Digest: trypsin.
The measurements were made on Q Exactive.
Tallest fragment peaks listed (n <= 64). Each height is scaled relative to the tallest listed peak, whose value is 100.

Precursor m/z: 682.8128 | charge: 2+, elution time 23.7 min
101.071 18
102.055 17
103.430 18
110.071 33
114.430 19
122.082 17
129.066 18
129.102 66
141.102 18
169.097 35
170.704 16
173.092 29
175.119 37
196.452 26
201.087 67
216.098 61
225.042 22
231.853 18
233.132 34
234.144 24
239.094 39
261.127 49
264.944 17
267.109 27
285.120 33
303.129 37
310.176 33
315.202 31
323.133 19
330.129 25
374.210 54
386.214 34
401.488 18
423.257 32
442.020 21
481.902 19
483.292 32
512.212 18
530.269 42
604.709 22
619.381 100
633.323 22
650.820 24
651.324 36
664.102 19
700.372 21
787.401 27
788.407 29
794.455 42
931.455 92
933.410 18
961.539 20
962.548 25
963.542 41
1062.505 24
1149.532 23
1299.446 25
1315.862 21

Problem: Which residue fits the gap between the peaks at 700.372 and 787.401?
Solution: Measured gap 87.029 versus residue mass 87.032: a match to serine (S).

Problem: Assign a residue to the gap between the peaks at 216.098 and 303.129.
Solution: Taking the difference yields 87.031, in agreement with serine (S), residue mass 87.032.

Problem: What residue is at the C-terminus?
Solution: Arginine, symbol R.

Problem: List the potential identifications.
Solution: TNSMGSSGLGSPNR (secure)

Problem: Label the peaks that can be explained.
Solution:
m/z 175.119: y1
m/z 216.098: b2
m/z 285.120: b3-H2O
m/z 303.129: b3
m/z 386.214: y3
m/z 530.269: y5
m/z 700.372: y7
m/z 787.401: y8
m/z 931.455: y10
m/z 1062.505: y11
m/z 1149.532: y12

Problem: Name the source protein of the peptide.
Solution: CCR4-NOT transcription complex subunit 2 (CNOT2, A0A671TVI7), residues 172 to 185.

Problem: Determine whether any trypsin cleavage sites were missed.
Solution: No site was missed.

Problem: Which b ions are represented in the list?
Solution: b2 and b3.

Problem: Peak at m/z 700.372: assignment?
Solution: The ion y7 accounts for m/z 700.372: the last 7 residues (GLGSPNR), charge 1+.